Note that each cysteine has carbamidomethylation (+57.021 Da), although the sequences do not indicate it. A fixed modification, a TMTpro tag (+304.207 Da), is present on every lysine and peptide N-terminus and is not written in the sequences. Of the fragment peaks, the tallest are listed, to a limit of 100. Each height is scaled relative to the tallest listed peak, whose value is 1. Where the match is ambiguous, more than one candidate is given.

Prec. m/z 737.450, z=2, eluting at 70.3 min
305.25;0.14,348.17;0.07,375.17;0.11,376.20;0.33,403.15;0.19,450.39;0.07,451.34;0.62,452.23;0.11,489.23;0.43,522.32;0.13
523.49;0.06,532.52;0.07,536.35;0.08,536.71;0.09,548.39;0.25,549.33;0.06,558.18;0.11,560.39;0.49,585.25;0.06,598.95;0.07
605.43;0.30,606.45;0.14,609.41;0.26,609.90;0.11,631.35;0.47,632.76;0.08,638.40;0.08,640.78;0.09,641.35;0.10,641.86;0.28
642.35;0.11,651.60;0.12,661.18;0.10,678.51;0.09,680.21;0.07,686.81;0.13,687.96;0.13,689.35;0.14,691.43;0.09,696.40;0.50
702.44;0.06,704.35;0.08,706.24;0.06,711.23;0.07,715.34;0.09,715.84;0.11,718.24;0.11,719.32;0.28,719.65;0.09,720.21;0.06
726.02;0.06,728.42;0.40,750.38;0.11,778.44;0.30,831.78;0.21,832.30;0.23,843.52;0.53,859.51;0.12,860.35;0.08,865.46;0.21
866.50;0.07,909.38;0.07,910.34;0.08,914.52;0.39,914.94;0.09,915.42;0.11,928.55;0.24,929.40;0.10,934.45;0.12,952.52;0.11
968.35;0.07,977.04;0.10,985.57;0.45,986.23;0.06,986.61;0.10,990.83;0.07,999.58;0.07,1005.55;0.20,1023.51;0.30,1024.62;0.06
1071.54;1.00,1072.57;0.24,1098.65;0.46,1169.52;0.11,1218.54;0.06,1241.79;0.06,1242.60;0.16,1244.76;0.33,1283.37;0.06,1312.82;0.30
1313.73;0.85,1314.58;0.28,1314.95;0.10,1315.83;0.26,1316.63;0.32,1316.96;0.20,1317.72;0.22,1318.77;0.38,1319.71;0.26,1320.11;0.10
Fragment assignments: {"a1": 348.17, "b1": 376.20, "y1": 451.34, "y1+i": 452.23, "b2": 489.23, "y2": 522.32, "y2+i": 523.49, "b3": 560.39, "y3": 609.41, "b4": 631.35, "y4": 696.40, "parent-18(2+)": 728.42, "b5": 778.44, "y5": 843.52, "b6": 865.46, "b6+i": 866.50, "y6": 914.52, "b7-18": 934.45, "b7": 952.52, "y7": 985.57, "b8-18": 1005.55, "b8": 1023.51, "b8+i": 1024.62, "y8": 1098.65}
Matches:
1. ALAAFSSAK (almost certain)
Modifications: only the fixed ones; Elemental formula: C55[13C]14H114N12[15N]4O18; Share of listed intensity explained: 38%; Bonds covered: 8 of 8; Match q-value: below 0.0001; Neutral mass: 1472.885 Da; Residues the ladder does not order: none

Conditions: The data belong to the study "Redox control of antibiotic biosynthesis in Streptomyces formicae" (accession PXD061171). Sampled organism(s): Streptomyces formicae. Conditions of this sample: material: whole-cell biomass; medium: SFM agar; time: 5 days growth. Protein digestion was performed with trypsin. The mass spectrometer used was Orbitrap Eclipse, with CID as the fragmentation method. Fragment masses are of low resolution, good to about 0.5 m/z.